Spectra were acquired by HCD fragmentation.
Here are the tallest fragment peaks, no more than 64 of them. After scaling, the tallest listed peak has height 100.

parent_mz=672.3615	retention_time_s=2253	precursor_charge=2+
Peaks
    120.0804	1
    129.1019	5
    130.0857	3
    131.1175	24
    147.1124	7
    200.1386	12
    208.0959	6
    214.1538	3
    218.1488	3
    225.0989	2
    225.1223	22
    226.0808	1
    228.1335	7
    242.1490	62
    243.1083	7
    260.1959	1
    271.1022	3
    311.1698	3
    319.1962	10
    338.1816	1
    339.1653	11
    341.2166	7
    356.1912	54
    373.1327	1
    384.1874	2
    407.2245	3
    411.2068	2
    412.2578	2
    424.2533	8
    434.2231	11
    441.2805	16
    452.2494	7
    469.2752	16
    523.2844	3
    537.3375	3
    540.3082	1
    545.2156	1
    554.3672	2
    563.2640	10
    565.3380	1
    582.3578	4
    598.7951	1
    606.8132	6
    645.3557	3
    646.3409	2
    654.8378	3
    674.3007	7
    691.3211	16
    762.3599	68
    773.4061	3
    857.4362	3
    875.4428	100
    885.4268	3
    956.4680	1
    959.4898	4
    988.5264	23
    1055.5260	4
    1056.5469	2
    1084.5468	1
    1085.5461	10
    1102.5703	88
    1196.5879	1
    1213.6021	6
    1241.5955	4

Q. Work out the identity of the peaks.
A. [(875.4428, "y8"), (1102.5703, "y10"), (762.3599, "y7"), (242.1490, "b2"), (356.1912, "b3"), (988.5264, "y9"), (225.1223, "b2-NH3"), (469.2752, "b4"), (441.2805, "a4"), (691.3211, "y6"), (200.1386, "y2-H2O"), (339.1653, "b3-NH3"), (434.2231, "y4"), (563.2640, "y5"), (319.1962, "y3"), (1085.5461, "y10-NH3"), (243.1083, "QN internal"), (674.3007, "y6-NH3"), (452.2494, "b4-NH3"), (228.1335, "NI internal"), (147.1124, "y1"), (341.2166, "NIL internal"), (606.8132, "y11-H2O^2+"), (1213.6021, "y11-NH3"), (129.1019, "y1-H2O"), (582.3578, "b5"), (218.1488, "y2"), (214.1538, "a2"), (857.4362, "y8-H2O"), (130.0857, "y1-NH3"), (554.3672, "a5"), (373.1327, "QED internal"), (338.1816, "b3-H2O")]

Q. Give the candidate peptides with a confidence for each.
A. LQNILAQEDTAK - 99%

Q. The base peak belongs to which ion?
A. Peak m/z 875.4428 -> y8: the last 8 residues (LAQEDTAK), charge 1+.

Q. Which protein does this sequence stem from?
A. Outer kinetochore KNL1 complex subunit ZWINT (ZWINT, O95229), residues 63 to 74.

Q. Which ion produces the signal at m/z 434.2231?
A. m/z 434.2231 = y4; the last 4 residues (DTAK), charge 1+.